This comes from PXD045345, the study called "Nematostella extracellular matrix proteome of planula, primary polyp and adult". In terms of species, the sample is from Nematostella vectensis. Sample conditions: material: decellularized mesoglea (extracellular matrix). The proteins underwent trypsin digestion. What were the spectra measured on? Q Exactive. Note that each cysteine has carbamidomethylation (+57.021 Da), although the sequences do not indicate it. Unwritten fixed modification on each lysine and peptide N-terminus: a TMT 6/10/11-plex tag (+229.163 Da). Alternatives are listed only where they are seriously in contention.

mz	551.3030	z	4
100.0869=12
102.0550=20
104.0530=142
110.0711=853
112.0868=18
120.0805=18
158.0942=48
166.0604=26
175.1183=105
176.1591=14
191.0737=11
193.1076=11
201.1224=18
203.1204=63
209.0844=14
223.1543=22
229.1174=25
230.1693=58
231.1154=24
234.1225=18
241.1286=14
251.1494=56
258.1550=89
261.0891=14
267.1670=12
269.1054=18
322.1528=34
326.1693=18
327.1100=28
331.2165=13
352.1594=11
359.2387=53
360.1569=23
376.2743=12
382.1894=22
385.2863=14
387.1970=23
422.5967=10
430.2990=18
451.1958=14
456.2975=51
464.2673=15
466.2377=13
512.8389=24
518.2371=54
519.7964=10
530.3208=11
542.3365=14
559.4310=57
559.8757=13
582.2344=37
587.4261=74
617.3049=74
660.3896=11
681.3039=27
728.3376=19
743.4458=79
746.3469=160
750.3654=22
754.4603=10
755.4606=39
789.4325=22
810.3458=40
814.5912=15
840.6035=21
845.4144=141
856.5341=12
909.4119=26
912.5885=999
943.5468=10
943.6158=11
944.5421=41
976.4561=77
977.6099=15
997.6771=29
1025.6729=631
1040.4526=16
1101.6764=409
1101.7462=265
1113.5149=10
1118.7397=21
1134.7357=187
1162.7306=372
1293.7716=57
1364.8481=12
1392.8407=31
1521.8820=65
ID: KPIDLHMVEVMEM(ox)R
Assignment confidence: 98%
Next best: nothing close
Modified residues: oxidation on M13
Molecular formula: C90[13C]8H166N22[15N]2O26S3
Monoisotopic mass: 2201.1776 Da
Matched intensity: 77%
Source protein: Uncharacterized protein (NEMVEDRAFT_v1g160314, A7RLY5)
Location: 184-197
Protein's organism: Nematostella vectensis
Order taken from the database: P2-I3
Assignments:
m/z 102.06: immonium E
m/z 104.05: immonium M
m/z 110.07: immonium H
m/z 112.09: immonium R-NH3
m/z 158.09: y1-NH3
m/z 175.12: y1
m/z 201.12: int. ID-CO
m/z 203.12: int. MV-CO
m/z 223.15: int. LH-CO
m/z 229.12: int. ID
m/z 230.17: cleaved tag
m/z 231.12: int. MV
m/z 251.15: int. LH
m/z 258.16: y2-CH4SO
m/z 261.09: int. ME
m/z 269.11: int. HM
m/z 322.15: y2
m/z 326.17: int. PID
m/z 352.16: y11++++
m/z 360.16: int. MVE
m/z 382.19: int. LHM
m/z 387.20: y3-CH4SO
m/z 451.20: y3
m/z 518.24: y4-CH4SO
m/z 559.43: a1
m/z 582.23: y4
m/z 587.43: b1
m/z 617.30: y5-CH4SO
m/z 681.30: y5
m/z 746.35: y6-CH4SO
m/z 810.35: y6
m/z 845.41: y7-CH4SO
m/z 909.41: y7
m/z 912.59: b4
m/z 976.46: y8-CH4SO
m/z 997.68: a5
m/z 1025.67: b5
m/z 1040.45: y8
m/z 1113.51: y9-CH4SO
m/z 1134.74: a6
m/z 1162.73: b6
m/z 1293.77: b7
m/z 1364.85: a8
m/z 1392.84: b8
m/z 1521.88: b9